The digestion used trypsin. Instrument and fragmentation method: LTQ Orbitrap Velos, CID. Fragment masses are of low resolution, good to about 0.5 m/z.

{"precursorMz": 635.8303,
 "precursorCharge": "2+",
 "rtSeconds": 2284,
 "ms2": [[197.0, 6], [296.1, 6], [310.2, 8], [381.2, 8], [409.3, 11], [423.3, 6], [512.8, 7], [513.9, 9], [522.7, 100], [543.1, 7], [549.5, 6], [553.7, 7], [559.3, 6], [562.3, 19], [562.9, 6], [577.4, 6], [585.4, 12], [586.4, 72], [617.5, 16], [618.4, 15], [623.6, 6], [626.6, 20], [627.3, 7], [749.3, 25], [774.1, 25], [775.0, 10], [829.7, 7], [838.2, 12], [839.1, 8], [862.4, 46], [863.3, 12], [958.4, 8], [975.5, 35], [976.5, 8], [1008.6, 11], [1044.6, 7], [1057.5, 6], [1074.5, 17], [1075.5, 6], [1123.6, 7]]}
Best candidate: VPVIINKDEDE (confidence 99%)
Mods: none | Formula: C55H91N13O21 | Calculated monoisotopic mass: 1269.6452 Da | Error: +0.6 ppm | Explained intensity: 50% | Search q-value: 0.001 | Neutral mass: 1269.646 Da | Order not shown by the fragments: N6-E9
What each peak is:
197.0: b2
296.1: b3
381.2: a4
409.3: b4
562.3: b10^2+
577.4: y10-18^2+
586.4: y10^2+
749.3: y6
862.4: y7
863.3: y7 iso1
958.4: y8-17
975.5: y8
976.5: y8 iso1
1008.6: b9
1057.5: y9-17
1074.5: y9
1075.5: y9 iso1
1123.6: b10